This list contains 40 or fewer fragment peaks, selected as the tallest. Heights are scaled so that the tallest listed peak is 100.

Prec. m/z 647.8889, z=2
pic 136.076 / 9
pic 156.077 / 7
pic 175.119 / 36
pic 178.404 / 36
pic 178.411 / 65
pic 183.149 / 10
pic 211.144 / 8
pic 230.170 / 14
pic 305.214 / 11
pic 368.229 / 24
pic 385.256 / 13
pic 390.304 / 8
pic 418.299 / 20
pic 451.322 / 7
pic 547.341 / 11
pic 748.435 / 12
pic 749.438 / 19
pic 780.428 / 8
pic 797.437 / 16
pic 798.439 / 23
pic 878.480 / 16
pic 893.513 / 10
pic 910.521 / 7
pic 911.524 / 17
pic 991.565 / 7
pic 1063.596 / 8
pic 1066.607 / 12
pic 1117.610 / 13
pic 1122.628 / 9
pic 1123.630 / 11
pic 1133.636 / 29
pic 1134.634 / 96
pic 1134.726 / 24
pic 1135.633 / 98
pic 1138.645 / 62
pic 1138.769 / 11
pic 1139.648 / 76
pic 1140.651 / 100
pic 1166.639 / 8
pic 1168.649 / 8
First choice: [TMTpro]-IEYSIPLR [0.99]
PTMs: a TMTpro tag on the N-terminus
Molecular formula: C54[13C]7H100N12[15N]2O16
Share of listed intensity explained: 17%
Taxon: Homo sapiens
Observed mass: 1293.763 Da
Labelled peaks:
pic 136.076 / 9 immonium Y
pic 156.077 / 7 ?
pic 175.119 / 36 y1
pic 178.404 / 36 ?
pic 178.411 / 65 ?
pic 183.149 / 10 ?
pic 211.144 / 8 ?
pic 230.170 / 14 ?
pic 305.214 / 11 tag ion
pic 368.229 / 24 y3-NH3
pic 385.256 / 13 y3
pic 390.304 / 8 a1
pic 418.299 / 20 b1
pic 451.322 / 7 ?
pic 547.341 / 11 b2
pic 748.435 / 12 y6
pic 749.438 / 19 ?
pic 780.428 / 8 ?
pic 797.437 / 16 b4
pic 798.439 / 23 ?
pic 878.480 / 16 ?
pic 893.513 / 10 ?
pic 910.521 / 7 b5
pic 911.524 / 17 ?
pic 991.565 / 7 ?
pic 1063.596 / 8 ?
pic 1066.607 / 12 ?
pic 1117.610 / 13 ?
pic 1122.628 / 9 ?
pic 1123.630 / 11 ?
pic 1133.636 / 29 ?
pic 1134.634 / 96 ?
pic 1134.726 / 24 ?
pic 1135.633 / 98 ?
pic 1138.645 / 62 ?
pic 1138.769 / 11 ?
pic 1139.648 / 76 ?
pic 1140.651 / 100 ?
pic 1166.639 / 8 ?
pic 1168.649 / 8 ?

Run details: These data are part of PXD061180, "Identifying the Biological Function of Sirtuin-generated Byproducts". organism=Homo sapiens. Enzyme: trypsin. Instrument = Orbitrap Fusion Lumos; fragmentation = HCD.